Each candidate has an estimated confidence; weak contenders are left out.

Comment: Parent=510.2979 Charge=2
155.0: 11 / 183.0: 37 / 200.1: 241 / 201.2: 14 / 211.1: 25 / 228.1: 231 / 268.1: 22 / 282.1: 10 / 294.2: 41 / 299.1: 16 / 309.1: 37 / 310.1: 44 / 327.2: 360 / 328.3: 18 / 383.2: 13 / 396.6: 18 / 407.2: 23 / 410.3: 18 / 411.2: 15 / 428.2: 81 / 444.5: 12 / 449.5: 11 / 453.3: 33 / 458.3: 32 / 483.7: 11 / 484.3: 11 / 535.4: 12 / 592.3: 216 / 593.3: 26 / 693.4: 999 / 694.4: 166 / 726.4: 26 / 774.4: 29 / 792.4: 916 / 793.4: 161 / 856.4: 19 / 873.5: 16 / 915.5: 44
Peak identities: 294.2 [y2], 407.2 [y3], 268.1 [y4²⁺], 592.3 [y5], 693.4 [y6], 792.4 [y7], 453.3 [y8²⁺], 228.1 [b2], 327.2 [b3], 428.2 [b4], 726.4 [b7], 873.5 [b8], 774.4 [y7-H2O], 211.1 [b2-NH3], 309.1 [b3-H2O], 310.1 [b3-NH3], 410.3 [b4-H2O], 200.1 [a2], 593.3 [y5+i], 694.4 [y6+i], 793.4 [y7+i]
Rank 1: NLVTGQIFK - high
PTMs: none | Formula: C47H78N12O13 | Precursor mass error: +0.1 ppm | Share of listed intensity explained: 92% | Backbone bonds with an ion: 8 of 8 | Protein's organism: Mesomycoplasma hyopneumoniae

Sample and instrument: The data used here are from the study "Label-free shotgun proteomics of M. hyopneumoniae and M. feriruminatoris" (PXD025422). The study's record names Mesomycoplasma hyopneumoniae 232 and Mycoplasma feriruminatoris. Sample details: strain: 232; material: cells; medium: Hayflick medium without glucose with 0.5% sodium pyruvate; time: 48 h growth. Protease: trypsin. The peptide ions were fragmented by CID; the mass spectrometer was LTQ Orbitrap Velos. The fragment scans are low resolution (about ±0.5 m/z).